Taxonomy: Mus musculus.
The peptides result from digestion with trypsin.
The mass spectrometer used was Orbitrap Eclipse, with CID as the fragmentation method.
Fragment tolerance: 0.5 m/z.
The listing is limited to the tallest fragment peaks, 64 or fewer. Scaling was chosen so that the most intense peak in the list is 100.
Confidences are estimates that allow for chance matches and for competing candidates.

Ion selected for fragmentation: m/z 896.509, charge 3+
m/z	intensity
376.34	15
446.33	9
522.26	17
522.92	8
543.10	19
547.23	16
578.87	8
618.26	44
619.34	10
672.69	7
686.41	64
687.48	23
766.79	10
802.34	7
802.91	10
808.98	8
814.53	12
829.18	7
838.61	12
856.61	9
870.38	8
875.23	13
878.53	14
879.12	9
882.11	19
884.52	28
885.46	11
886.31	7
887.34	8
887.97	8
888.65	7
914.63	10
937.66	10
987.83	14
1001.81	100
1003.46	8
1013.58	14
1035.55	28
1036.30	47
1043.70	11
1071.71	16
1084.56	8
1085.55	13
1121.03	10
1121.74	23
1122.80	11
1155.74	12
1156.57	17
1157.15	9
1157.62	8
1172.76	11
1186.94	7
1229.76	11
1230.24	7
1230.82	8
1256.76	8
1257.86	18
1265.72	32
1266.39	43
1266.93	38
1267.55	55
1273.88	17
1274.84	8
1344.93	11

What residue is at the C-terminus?
Lysine (K)

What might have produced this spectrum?
[TMT6plex]-SETAPVAQAASTATEK[TMT6plex]PAAAK[TMT6plex]
How sure: 0.99

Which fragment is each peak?
376.34 = y_1, 446.33 = b_2, 547.23 = b_3, 618.26 = b_4, 619.34 = b_4 M+1, 686.41 = y_5, 687.48 = y_5 M+1, 802.91 = y_12^2, 814.53 = b_6, 829.18 = y_13-H2O^2, 937.66 = y_15^2, 1001.81 = b_16^2, 1013.58 = b_8, 1035.55 = y_17^2, 1043.70 = y_6, 1084.56 = b_9, 1085.55 = b_18^2, 1121.03 = b_19^2, 1155.74 = b_10 or y_7-NH3, 1156.57 = b_20^2, 1172.76 = y_7, 1256.76 = y_8-NH3, 1273.88 = y_8, 1274.84 = y_8 M+1, 1344.93 = y_9

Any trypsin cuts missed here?
No missed cleavages.

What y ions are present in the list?
y1, y5, y6, y7, y8, y9, y12, y15 and y17.

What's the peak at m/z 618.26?
The ion observed at m/z 618.26 is b_4. It represents the first 4 residues (SETA), charge 1+.